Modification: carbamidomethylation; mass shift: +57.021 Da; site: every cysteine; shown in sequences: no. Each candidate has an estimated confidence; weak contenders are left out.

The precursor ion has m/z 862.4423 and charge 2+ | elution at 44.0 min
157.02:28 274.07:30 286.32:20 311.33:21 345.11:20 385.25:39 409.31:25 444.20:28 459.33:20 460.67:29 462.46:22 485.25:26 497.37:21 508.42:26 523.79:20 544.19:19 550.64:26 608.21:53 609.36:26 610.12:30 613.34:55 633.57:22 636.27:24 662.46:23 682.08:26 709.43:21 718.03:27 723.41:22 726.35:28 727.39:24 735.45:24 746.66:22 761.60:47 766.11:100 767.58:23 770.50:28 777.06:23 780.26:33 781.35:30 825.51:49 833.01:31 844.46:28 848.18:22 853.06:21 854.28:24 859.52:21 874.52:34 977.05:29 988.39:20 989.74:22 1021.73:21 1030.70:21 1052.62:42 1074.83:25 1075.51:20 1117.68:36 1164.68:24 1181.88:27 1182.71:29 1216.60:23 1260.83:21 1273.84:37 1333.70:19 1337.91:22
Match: SADLGVENIVIGM[Oxidation]PHR [firm, 99%]
Elemental formula: C73H122N22O24S | Calculated monoisotopic mass: 1722.8723 Da | Backbone bonds with an ion: 9 of 15 | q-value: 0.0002 | Stretches of unproven order: S1-D3, N8-I9, G12-M13, P14-R16
Peak labels:
157.02 28 n/a
274.07 30 b_3
286.32 20 n/a
311.33 21 n/a
345.11 20 n/a
385.25 39 n/a
409.31 25 y_3
444.20 28 b_5
459.33 20 n/a
460.67 29 n/a
462.46 22 n/a
485.25 26 n/a
497.37 21 n/a
508.42 26 n/a
523.79 20 n/a
544.19 19 n/a
550.64 26 n/a
608.21 53 n/a
609.36 26 n/a
610.12 30 n/a
613.34 55 y_5
633.57 22 n/a
636.27 24 n/a
662.46 23 n/a
682.08 26 n/a
709.43 21 y_6-NH3
718.03 27 n/a
723.41 22 n/a
726.35 28 y_6
727.39 24 n/a
735.45 24 n/a
746.66 22 n/a
761.60 47 n/a
766.11 100 n/a
767.58 23 n/a
770.50 28 n/a
777.06 23 n/a
780.26 33 n/a
781.35 30 n/a
825.51 49 y_7
833.01 31 n/a
844.46 28 n/a
848.18 22 n/a
853.06 21 n/a
854.28 24 n/a
859.52 21 n/a
874.52 34 n/a
977.05 29 n/a
988.39 20 n/a
989.74 22 n/a
1021.73 21 n/a
1030.70 21 n/a
1052.62 42 y_9
1074.83 25 n/a
1075.51 20 n/a
1117.68 36 n/a
1164.68 24 y_10-NH3
1181.88 27 y_10
1182.71 29 n/a
1216.60 23 n/a
1260.83 21 n/a
1273.84 37 n/a
1333.70 19 n/a
1337.91 22 y_12

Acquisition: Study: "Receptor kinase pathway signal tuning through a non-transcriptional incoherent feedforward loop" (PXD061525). Species of origin: Arabidopsis thaliana. The sample: treatment: CLE45 peptide; material: roots; dose: 20 nM; time: 3 h treatment; extract: anti-GFP immunoprecipitate, gel lane 15-250 kDa. Peptides were produced with trypsin as the protease. The data come from Orbitrap Fusion. Fragments were measured at unit resolution, so match them within 0.5 m/z.